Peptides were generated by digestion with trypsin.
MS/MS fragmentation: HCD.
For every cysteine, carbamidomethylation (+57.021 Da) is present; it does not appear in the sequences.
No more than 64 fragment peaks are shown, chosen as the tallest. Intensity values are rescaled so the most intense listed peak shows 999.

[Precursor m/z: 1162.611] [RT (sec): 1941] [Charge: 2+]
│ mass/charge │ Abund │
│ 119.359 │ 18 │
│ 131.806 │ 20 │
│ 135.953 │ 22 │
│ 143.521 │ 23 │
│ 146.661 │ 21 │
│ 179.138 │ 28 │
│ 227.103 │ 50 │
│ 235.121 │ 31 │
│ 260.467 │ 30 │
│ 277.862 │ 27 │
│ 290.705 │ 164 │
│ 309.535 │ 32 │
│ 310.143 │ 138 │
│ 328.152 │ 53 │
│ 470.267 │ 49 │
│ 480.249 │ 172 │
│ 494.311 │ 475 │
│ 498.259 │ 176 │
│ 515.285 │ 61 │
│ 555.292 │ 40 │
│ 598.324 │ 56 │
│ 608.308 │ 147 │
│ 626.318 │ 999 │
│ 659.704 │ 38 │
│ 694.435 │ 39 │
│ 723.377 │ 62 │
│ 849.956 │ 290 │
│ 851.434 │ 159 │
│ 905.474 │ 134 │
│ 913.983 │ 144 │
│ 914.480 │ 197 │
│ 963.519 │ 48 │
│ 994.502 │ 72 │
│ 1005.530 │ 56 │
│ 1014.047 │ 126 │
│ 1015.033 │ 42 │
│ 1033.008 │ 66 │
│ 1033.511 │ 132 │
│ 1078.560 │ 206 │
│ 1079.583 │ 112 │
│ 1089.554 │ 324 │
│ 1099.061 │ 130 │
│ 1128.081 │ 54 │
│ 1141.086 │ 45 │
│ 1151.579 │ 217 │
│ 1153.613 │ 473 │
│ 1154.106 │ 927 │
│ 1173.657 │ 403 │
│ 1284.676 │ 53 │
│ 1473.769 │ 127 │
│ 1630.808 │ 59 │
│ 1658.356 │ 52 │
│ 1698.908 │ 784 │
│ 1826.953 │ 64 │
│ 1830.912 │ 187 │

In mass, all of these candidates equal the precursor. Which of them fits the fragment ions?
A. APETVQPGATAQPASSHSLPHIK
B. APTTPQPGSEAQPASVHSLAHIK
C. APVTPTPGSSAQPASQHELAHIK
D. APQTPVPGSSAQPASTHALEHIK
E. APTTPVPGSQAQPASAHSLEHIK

A, APETVQPGATAQPASSHSLPHIK. Count the b and y ions that match: 20 for A, 3 for B, 3 for C, 3 for D and 3 for E.

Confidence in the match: 0.99
What each peak is: 626.318 b6, 1154.106 precursor-NH3++, 1698.908 y17, 494.311 y4, 1153.613 precursor-H2O++, 1173.657 y11, 1089.554 b22++, 849.956 y17++, 1151.579 b12, 1078.560 y21++, 914.480 y18++ isotope, 1830.912 b19, 498.259 b5, 480.249 b5-H2O, 851.434 b9, 608.308 b6-H2O, 913.983 y18++, 310.143 internal PET-H2O, 905.474 y18-NH3++, 1033.511 b21++ isotope, 1473.769 y14, 1014.047 y20++, 1033.008 b21++, 1826.953 y18, 723.377 b7, 1630.808 b17, 1005.530 y20-NH3++, 598.324 a6, 1284.676 y12-NH3, 328.152 internal PET, 227.103 internal PE, 470.267 a5, 963.519 y19++, 694.435 y6, 235.121 internal PH